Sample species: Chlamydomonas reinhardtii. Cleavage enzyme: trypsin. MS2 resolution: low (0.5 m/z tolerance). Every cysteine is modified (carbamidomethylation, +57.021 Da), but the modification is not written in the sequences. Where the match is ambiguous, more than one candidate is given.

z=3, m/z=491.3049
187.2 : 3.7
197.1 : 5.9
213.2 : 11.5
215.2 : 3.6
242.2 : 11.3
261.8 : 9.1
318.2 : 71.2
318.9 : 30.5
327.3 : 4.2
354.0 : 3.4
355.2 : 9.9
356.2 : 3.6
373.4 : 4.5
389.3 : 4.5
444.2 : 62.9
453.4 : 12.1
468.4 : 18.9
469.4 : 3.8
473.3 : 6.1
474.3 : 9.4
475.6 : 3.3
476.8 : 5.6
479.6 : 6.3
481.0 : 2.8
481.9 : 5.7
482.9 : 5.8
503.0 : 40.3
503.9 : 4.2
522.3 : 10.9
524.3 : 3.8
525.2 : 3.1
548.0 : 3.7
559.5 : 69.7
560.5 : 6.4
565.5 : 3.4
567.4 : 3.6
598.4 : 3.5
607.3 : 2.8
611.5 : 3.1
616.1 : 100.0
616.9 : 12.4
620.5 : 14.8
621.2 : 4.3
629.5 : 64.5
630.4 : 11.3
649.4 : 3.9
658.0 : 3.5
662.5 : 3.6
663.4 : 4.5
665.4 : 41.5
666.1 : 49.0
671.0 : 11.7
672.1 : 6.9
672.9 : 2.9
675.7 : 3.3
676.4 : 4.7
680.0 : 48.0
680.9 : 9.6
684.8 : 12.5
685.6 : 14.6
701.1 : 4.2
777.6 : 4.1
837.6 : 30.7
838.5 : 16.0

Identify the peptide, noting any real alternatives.
AAVLLVQAALPHLR (99%)

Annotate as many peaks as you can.
213.2  y3 2+
242.2  b3
261.8  y4 2+
318.2  y5 2+
355.2  b4
389.3  y7 2+
444.2  y12 3+
453.4  y8 2+
468.4  b5
469.4  b5 isotope
503.0  y9 2+
522.3  y4
524.3  b11 2+
559.5  y10 2+
567.4  b6
616.1  y11 2+
649.4  b13 2+
665.4  y12 2+
701.1  y13 2+
777.6  y7
837.6  b9
838.5  b9 isotope